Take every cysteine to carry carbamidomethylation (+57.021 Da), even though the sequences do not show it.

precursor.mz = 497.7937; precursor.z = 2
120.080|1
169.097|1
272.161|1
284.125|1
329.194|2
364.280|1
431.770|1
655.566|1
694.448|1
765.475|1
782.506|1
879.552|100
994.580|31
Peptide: DPAILRPGR - toss-up; or DPALLRPGR - long shot; or DPALIRPGR - long shot
The I/L forms fit the peaks equally well.
Ions assigned under the best match:
169.097	internal-PA
284.125	b3
329.194	y3
431.770	y8-NH3(2+)
694.448	y6-NH3
765.475	y7-NH3
782.506	y7
879.552	y8
994.580	prec

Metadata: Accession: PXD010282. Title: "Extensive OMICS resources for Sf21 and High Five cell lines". Species in the dataset: Spodoptera frugiperda and Trichoplusia ni. Proteins were subjected to digestion with trypsin. Fragment peaks have been charge-reduced to 1+ wherever their charge could be determined.